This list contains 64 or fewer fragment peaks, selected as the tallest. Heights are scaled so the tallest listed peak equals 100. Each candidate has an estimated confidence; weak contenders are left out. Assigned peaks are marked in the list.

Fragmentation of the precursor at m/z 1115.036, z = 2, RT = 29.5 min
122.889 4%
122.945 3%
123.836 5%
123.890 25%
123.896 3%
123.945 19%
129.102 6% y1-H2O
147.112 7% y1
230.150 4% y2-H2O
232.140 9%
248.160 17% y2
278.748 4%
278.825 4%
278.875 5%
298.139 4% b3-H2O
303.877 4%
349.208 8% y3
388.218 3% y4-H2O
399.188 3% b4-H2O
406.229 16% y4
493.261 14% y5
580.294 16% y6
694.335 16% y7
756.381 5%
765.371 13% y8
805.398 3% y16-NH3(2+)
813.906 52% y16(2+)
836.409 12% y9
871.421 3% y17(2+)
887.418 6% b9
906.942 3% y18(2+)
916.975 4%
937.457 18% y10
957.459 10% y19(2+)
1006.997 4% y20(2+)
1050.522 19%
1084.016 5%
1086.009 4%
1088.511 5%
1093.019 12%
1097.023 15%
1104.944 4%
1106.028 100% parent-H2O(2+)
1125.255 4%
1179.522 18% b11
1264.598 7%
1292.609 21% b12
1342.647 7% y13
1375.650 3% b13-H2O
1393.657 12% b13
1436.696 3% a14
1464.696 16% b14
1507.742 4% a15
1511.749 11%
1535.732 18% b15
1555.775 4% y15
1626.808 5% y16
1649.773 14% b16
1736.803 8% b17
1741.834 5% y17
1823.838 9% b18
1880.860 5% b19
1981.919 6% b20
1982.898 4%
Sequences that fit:
  ESVTADAGRYEITAANSSGTTK (0.99)
PTMs: none; Protein: Titin (TTN, Q8WZ42); Position in protein: 27465-27486; Species: Homo sapiens; Measured neutral mass: 2228.057 Da

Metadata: Biological source: Homo sapiens. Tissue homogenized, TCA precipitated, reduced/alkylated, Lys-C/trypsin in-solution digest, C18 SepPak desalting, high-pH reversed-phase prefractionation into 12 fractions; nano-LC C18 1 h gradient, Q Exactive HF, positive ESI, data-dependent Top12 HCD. Conditions of this sample: material: right atrium biopsy; clinical group: mitral valve regurgitation; fraction: 10. Proteins were digested with trypsin. Note that fragmentation was by HCD.